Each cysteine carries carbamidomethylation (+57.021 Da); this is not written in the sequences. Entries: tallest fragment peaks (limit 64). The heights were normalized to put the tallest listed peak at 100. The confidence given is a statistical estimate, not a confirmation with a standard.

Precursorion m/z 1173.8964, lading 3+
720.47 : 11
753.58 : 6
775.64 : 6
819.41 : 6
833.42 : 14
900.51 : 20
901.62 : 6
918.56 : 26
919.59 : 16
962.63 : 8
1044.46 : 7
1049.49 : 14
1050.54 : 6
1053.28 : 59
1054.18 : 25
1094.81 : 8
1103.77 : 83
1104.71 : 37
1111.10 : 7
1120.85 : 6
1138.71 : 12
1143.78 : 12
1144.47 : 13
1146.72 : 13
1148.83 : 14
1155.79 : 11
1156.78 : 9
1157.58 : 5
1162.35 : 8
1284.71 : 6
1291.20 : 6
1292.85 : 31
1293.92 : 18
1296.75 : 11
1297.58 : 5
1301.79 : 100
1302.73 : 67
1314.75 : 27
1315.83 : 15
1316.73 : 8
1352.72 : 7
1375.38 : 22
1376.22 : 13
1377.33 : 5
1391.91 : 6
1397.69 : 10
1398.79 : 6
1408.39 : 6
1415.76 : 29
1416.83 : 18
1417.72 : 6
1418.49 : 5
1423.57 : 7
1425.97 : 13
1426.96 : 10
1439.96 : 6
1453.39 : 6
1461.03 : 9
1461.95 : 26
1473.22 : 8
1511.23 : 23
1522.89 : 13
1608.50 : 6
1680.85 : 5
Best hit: VTEAVVATM[Oxidation]PEGLTPDLVQEACE[Methyl]SELNEATGTK, very low, 35%
Peak identities: 720.47 -> y7, 833.42 -> y8, 962.63 -> y9, 1049.49 -> y10, 1352.72 -> y12, 1423.57 -> y13, 1680.85 -> y15, 1053.28 -> y19++, 1103.77 -> y20++, 1301.79 -> y24++, 1375.38 -> y25++, 1425.97 -> y26++, 1461.03 -> y27++, 918.56 -> b9, 1144.47 -> b11, 1314.75 -> b13, 1415.76 -> b14, 1608.50 -> b30++, 1292.85 -> y24-H2O++, 900.51 -> b9-H2O, 1296.75 -> b13-H2O, 1397.69 -> b14-H2O, 1155.79 -> b22-H2O++, 1391.91 -> b26-H2O++, 901.62 -> b9-H2O M+1, 919.59 -> b9 M+1, 1050.54 -> y10 M+1, 1297.58 -> b13-H2O M+1, 1315.83 -> b13 M+1, 1398.79 -> b14-H2O M+1, 1416.83 -> b14 M+1

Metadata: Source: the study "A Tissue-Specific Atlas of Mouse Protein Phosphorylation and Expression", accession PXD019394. The biological material was derived from Mus musculus. Conditions of this sample: run type: fraction series; material: brain; extract: whole proteome, in-gel tryptic digest; fraction: 3. Protease used: trypsin. MS instrument: LTQ Orbitrap | fragmentation: CID. The fragment scans are low resolution (about ±0.5 m/z).